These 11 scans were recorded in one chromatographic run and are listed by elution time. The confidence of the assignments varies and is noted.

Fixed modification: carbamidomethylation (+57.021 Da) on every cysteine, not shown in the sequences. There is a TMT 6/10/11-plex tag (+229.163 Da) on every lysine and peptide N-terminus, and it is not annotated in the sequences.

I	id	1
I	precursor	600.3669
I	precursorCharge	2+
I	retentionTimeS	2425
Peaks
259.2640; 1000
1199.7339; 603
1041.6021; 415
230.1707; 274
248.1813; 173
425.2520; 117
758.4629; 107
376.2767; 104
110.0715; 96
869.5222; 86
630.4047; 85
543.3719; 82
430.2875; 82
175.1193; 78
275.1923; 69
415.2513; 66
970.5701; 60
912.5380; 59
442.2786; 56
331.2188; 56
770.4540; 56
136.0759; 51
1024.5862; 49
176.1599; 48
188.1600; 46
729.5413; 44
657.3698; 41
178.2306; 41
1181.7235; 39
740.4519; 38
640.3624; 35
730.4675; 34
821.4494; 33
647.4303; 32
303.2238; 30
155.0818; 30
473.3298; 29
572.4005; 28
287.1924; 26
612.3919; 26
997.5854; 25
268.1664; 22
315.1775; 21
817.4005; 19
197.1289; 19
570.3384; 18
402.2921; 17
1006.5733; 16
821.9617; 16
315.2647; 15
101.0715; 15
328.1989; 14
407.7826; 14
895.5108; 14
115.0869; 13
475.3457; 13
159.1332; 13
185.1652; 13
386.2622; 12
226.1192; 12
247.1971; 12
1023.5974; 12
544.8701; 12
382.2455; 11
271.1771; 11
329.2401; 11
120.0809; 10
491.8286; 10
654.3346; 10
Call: TVLSQPGIR, probability 99%
Error: -3.7 ppm; Explained intensity: 42%
Explained peaks:
Imm-Q 101.07
y1 175.12
tag ion 230.17
int PGI 268.17
y2-17 271.18
a1 303.22
y3-17 328.20
b1 331.22
a2 402.29
y4-17 425.25
b2 430.29
y4 442.28
b3 543.37
y5 570.34
b4-18 612.39
b4 630.40
y6 657.37
a5 730.47
b5-18 740.45
b5 758.46
y7 770.45
y8 869.52
b7-17 895.51
b7 912.54
p 1199.73

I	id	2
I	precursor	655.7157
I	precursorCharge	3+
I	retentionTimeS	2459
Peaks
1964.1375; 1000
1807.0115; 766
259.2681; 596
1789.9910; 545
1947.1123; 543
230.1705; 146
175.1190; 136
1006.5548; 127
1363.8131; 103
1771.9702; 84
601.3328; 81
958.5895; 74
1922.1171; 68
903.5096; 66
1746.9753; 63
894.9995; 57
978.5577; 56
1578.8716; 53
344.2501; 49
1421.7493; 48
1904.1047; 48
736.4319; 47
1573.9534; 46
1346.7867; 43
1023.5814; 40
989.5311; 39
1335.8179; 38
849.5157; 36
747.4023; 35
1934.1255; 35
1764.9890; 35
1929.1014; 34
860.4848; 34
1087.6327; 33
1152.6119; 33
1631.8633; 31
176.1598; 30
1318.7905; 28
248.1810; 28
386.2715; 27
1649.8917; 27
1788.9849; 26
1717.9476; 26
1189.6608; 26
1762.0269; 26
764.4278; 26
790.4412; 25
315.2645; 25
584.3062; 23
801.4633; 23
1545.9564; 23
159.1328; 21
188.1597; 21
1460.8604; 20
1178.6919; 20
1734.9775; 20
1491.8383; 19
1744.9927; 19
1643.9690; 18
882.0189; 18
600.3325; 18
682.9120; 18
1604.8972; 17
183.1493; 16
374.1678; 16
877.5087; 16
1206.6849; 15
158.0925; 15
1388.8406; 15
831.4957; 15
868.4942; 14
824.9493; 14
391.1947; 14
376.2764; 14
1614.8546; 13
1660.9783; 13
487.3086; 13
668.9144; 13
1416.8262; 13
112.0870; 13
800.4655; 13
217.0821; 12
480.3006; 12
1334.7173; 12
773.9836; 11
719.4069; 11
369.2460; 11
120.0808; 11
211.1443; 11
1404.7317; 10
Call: RSGSFIEKPLSER at M+1, probability 99%
Explained intensity: 38%
Explained peaks:
Imm-R-17 112.09
Imm-F 120.08
y1-17 158.09
y1 175.12
tag ion 230.17
y3-17 374.17
b1 386.27
y3 391.19
y5-17 584.31
b4-17 600.33
y5 601.33
a5 736.43
b5-17 747.40
b5 764.43
a6 849.52
b6-17 860.48
b6 877.51
y6 958.59
a7 978.56
b7-17 989.53
b7 1006.55
y7 1087.63
a8 1335.82
b8-17 1346.79
b8 1363.81
b9 1460.86
y11 1491.84
a10 1545.96
b10 1573.95
y12 1578.87
b11-17 1643.97
b11 1660.98
p 1964.14

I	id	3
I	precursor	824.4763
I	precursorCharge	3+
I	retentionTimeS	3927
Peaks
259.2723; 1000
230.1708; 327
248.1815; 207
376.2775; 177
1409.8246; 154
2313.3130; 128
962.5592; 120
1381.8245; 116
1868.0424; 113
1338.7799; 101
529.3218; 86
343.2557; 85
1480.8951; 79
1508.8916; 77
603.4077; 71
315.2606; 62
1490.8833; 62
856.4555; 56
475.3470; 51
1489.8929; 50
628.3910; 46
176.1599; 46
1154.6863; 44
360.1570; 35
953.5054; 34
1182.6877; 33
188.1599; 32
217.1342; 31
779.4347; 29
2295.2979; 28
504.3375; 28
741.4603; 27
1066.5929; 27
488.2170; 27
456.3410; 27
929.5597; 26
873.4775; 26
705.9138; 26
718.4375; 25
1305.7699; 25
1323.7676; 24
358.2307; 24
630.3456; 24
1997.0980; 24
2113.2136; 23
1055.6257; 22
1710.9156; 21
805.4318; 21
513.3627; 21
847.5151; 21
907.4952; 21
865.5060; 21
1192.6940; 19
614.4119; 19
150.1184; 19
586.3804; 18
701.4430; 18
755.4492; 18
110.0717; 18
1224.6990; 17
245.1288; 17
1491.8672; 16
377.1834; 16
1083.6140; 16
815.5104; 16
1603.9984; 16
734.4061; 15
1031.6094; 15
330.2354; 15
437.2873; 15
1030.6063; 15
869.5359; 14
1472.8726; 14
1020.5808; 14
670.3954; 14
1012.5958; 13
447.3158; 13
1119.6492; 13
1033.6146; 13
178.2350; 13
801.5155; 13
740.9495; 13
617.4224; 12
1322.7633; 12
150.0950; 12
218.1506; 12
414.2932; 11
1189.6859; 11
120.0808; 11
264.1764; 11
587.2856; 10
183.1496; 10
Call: QSGQSRPLVVGAVPFDQVK at M+1, probability 99%
Explained intensity: 43%
Explained peaks:
Imm-F 120.08
tag ion 230.17
a1 330.24
b1 358.23
int PFD 360.16
y1 376.28
y2 475.35
int PFDQ 488.22
y3-17 586.38
int PFDQV 587.29
y3 603.41
b4 630.35
y4 718.44
b6-17 856.46
y5 865.51
b6 873.48
b7-17 953.51
y6 962.56
a8 1055.63
b8-17 1066.59
b8 1083.61
a9 1154.69
b9 1182.69
y9 1189.69
b11 1338.78
a12 1381.82
b12 1409.82
a13 1480.90
b13-18 1490.88
b13-17 1491.87
b13 1508.89
b16 1868.04
y18 2113.21

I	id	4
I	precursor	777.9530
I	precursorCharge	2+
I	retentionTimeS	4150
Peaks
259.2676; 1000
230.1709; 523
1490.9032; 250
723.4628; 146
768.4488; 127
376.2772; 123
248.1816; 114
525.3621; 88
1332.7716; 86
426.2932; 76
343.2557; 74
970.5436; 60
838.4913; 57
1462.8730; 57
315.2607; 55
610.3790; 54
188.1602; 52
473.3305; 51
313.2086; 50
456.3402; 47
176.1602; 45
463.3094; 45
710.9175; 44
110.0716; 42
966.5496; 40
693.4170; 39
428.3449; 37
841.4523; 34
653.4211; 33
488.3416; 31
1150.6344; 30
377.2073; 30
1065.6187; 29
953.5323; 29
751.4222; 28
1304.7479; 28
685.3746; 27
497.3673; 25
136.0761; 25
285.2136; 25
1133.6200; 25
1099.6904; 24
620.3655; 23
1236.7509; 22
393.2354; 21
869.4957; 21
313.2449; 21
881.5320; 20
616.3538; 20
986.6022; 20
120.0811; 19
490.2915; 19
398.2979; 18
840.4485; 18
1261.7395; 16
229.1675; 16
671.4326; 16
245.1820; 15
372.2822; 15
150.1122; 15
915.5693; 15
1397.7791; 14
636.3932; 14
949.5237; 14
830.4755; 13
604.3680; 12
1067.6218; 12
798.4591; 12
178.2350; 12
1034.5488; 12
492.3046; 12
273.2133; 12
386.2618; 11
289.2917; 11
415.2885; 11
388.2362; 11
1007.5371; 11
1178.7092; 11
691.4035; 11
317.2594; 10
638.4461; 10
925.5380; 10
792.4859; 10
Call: M[Oxidation]LVQN[Deamidated]IFSK, probability 90%
Error: +1.4 ppm; Explained intensity: 33%
Explained peaks:
Imm-F 120.08
tag ion 230.17
y1 376.28
b1 377.21
b2-64 426.29
y2 463.31
b2 490.29
b3-64 525.36
y3 610.38
b4-64 653.42
y4 723.46
b5-64 768.45
y5 838.49
b6-64 881.53
y6-17 949.52
y6 966.55
y7 1065.62
y8 1178.71

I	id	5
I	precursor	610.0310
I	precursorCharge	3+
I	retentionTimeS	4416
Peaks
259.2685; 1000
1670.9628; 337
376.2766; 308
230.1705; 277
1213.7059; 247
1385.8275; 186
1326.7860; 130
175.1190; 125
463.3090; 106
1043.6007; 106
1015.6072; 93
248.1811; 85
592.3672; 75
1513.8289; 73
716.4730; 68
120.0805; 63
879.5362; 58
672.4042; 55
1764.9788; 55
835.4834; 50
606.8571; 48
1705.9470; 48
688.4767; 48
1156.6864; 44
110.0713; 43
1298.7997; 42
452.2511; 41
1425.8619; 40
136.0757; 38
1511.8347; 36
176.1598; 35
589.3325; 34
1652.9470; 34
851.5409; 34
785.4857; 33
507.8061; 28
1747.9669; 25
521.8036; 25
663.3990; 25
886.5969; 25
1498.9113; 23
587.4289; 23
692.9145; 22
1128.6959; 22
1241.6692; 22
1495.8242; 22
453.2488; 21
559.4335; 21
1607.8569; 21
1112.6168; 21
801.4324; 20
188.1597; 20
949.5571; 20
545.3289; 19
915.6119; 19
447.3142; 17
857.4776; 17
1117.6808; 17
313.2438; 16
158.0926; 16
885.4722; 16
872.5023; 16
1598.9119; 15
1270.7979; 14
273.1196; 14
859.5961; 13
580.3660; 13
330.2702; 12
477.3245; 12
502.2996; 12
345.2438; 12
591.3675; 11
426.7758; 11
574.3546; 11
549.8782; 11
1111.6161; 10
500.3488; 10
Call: KEYYIGLVLDR at M+1, probability 90%
Explained intensity: 20%
Explained peaks:
Imm-Y 136.08
y1-17 158.09
y1 175.12
tag ion 230.17
y2-17 273.12
y4 502.30
b4^2+ 521.80
a1 559.43
b1 587.43
b6^2+ 606.86
b7^2+ 663.40
y6 672.40
a2 688.48
b2 716.47
y7 785.49
a3 851.54
b3 879.54
y9 1111.62
y9 isotope 1112.62

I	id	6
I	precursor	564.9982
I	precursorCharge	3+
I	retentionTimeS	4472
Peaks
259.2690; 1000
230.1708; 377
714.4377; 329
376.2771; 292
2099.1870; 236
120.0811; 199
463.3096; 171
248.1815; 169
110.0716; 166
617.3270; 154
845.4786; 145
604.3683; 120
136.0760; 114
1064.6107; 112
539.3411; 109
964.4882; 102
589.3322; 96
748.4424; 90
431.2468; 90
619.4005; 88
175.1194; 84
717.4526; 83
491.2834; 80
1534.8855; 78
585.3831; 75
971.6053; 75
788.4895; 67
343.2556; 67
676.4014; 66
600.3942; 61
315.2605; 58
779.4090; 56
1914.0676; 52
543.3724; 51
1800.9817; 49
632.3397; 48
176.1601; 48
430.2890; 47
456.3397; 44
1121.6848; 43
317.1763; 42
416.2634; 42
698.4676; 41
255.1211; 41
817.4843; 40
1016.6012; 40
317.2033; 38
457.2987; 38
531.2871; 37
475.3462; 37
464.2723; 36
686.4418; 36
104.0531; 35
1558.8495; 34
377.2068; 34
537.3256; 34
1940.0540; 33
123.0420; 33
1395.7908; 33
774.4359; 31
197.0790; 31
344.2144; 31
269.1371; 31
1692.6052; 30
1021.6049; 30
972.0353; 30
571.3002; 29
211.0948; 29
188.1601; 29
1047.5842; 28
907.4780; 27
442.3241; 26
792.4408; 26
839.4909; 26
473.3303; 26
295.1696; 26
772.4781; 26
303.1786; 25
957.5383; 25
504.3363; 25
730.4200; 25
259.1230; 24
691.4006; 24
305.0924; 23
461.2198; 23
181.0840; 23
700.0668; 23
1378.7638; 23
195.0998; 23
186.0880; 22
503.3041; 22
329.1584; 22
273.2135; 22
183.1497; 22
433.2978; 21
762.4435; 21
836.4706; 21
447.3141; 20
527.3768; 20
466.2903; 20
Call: SLLGNMVEGVSK at M+1, probability 99%
Explained intensity: 25%
Explained peaks:
Imm-M 104.05
tag ion 230.17
b1 317.20
y1 376.28
b2 430.29
y2 463.31
b3 543.37
b4 600.39
y4 619.40
a5 686.44
b5 714.44
y5 748.44
a6 817.48
b6 845.48

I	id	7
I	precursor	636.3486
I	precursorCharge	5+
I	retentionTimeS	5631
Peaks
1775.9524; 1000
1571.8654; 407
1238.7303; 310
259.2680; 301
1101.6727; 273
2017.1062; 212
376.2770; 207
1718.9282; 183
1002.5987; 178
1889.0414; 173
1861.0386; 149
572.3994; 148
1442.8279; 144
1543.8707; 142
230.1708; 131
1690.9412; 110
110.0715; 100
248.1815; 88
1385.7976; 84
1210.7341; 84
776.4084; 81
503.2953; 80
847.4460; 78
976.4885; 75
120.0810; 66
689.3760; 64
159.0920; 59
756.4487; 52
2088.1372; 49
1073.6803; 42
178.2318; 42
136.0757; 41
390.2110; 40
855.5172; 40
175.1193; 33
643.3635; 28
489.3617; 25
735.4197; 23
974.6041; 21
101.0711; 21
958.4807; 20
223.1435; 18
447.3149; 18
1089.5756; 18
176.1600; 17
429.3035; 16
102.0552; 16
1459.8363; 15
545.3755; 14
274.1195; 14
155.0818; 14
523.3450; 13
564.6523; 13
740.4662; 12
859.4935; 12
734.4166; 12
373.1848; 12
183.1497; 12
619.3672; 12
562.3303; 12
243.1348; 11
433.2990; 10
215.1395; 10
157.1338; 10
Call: AKGGTEVHFGEFGIQALEASWITNR at M+1, probability 99%
Explained intensity: 79%
Explained peaks:
Imm-Q 101.07
Imm-E 102.06
Imm-H 110.07
Imm-F 120.08
Imm-W 159.09
y1 175.12
int IT 215.14
tag ion 230.17
int LE 243.13
int SW 274.12
y3-17 373.18
y3 390.21
y4 503.30
y5 689.38
b17^3+ 734.42
y6 776.41
y7 847.45
y8-18 958.48
a6 974.60
y8 976.49
b6 1002.60
a7 1073.68
y9 1089.58
b7 1101.67
a8 1210.73
b8 1238.73
b9 1385.80
b10 1442.83
a11 1543.87
b11 1571.87
a12 1690.94
b12 1718.93
b13 1775.95
a14 1861.04
b14 1889.04
b15 2017.11
b16 2088.14

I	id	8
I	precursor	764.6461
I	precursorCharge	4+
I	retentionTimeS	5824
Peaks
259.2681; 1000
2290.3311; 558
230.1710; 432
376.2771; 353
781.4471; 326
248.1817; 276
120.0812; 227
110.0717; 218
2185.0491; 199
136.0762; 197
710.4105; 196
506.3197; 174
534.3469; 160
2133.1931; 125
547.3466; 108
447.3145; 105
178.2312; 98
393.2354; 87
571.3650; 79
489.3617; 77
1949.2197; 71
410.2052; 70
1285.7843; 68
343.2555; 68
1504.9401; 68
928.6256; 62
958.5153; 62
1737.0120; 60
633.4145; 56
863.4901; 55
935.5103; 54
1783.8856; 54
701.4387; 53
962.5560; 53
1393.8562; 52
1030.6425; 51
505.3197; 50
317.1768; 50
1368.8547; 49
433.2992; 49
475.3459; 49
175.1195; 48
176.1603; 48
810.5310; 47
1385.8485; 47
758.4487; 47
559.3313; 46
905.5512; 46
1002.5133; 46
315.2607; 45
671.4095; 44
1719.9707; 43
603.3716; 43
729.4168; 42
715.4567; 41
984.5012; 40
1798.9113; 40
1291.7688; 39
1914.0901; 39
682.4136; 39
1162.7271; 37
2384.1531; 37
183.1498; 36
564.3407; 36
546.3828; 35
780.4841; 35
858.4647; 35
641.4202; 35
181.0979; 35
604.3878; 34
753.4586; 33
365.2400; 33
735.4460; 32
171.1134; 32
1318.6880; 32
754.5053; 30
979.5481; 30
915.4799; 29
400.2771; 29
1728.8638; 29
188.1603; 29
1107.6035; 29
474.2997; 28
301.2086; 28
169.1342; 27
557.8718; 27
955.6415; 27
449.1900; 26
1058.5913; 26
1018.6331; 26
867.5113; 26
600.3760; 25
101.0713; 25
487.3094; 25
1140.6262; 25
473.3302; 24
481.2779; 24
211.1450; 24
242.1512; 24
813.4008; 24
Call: YLPPYVFYGVNYAAAEDISHSAK with a sodium ion in place of a proton (+21.982 Da); the site is not settled, probability 90%
Explained peaks:
Imm-H 110.07
Imm-F 120.08
Imm-Y 136.08
tag ion 230.17
a1 365.24
y1 376.28
b1 393.24
y2 447.31
b2 506.32
y3 534.35
b3 603.37
y4 671.41
b4-18 682.41
b5 863.49
b6 962.56
y15 1783.89
b17 2185.05

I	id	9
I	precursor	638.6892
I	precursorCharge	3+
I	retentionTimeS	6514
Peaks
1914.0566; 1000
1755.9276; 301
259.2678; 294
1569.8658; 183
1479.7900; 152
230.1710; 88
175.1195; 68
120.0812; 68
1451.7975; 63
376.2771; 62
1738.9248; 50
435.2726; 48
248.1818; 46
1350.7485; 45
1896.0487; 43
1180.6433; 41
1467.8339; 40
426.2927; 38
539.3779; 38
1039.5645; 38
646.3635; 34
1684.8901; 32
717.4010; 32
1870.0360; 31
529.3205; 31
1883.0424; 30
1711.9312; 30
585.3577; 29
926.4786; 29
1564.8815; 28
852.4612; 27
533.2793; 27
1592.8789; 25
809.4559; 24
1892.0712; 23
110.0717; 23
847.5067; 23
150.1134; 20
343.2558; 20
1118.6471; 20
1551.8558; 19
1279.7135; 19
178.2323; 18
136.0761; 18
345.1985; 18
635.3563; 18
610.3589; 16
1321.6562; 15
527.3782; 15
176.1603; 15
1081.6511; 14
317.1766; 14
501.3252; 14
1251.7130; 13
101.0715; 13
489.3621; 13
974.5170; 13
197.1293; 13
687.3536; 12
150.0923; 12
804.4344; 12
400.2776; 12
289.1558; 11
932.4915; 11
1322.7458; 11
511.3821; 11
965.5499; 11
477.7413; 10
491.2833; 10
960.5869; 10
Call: unassigned

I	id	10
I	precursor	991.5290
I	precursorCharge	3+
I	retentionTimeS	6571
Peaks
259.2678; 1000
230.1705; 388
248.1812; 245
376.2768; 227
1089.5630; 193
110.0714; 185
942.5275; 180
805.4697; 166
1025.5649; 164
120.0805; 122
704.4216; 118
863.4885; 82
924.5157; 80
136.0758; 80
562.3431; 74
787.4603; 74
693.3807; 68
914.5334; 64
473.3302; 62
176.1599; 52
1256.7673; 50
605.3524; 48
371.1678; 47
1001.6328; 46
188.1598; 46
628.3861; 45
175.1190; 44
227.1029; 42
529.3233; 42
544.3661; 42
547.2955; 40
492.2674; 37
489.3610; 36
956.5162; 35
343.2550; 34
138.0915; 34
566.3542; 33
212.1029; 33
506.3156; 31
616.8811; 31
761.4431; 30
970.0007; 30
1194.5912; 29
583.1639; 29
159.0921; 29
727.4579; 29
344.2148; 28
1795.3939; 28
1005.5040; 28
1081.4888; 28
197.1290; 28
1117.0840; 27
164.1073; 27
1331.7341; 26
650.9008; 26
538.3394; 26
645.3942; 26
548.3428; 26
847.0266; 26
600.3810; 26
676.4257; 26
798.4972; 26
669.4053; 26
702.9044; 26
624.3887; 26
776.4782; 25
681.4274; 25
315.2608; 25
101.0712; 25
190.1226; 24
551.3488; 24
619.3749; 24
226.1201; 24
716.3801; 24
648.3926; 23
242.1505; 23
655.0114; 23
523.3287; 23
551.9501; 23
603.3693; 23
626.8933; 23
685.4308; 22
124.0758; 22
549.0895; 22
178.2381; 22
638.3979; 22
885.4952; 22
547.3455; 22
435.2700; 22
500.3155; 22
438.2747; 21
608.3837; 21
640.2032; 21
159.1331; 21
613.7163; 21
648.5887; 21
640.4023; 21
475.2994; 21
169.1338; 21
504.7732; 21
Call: FDLVTHM[Oxidation]IYEFPELQGIMGEK at M+1, probability 85% / FDLVTHM[Oxidation]IYEFPELQ[Deamidated]GIMGEK, probability 5%
Explained intensity: 41%
Explained peaks, assuming the first:
Imm-Q 101.07
Imm-H 110.07
Imm-F 120.08
Imm-Y 136.08
tag ion 230.17
y1 376.28
b2 492.27
y3 562.34
b3 605.35
a4 676.43
y4 693.38
b4 704.42
b5-18 787.46
b5 805.47
y6 863.49
a6 914.53
b6-18 924.52
b6 942.53
b7-64 1025.56
b7 1089.56

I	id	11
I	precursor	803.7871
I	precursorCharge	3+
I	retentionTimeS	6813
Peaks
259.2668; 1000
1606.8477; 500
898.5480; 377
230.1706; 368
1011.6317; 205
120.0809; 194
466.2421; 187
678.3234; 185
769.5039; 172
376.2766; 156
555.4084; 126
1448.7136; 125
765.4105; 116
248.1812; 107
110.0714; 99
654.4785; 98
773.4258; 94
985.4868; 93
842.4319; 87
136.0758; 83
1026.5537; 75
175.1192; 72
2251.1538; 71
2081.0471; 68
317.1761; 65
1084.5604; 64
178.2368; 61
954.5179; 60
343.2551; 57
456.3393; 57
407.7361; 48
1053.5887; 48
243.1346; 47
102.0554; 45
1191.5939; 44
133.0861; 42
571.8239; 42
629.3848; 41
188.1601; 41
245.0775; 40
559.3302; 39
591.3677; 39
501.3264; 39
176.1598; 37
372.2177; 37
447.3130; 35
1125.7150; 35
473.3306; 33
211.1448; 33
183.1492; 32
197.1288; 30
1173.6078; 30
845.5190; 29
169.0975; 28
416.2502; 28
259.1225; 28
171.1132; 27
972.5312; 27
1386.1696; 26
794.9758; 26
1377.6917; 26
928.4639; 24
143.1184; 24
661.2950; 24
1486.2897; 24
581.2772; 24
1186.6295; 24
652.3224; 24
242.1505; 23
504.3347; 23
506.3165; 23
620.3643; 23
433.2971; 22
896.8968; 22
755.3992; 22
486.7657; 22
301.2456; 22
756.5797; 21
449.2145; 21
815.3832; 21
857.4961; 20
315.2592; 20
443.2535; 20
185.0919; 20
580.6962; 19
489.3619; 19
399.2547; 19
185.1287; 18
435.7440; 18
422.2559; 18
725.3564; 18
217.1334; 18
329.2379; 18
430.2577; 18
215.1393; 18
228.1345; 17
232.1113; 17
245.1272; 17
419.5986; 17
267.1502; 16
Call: LLVVDELLEAVGLHPDFGSR at M+1, probability 99%
Explained intensity: 37%
Explained peaks:
Imm-E 102.06
Imm-H 110.07
Imm-F 120.08
y1 175.12
int AVG 228.13
tag ion 230.17
y2-17 245.13
a1 315.26
b1 343.26
y4-17 449.21
b2 456.34
y4 466.24
b3 555.41
b4 654.48
y6-17 661.30
y6 678.32
b5 769.50
y7 815.38
b6 898.55
y8 928.46
y9 985.49
b7 1011.63
y10 1084.56

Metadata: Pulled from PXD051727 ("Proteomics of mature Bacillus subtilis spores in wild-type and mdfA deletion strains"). This one is from Bacillus subtilis PY79. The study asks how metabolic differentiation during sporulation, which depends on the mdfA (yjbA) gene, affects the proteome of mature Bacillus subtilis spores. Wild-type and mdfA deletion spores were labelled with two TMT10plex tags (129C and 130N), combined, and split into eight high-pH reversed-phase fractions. Sample details: strain: PY79; material: mature spores; extract: high pH reversed-phase peptide fraction; fraction: 6. The peptides result from digestion with trypsin. These spectra were measured on Orbitrap Fusion.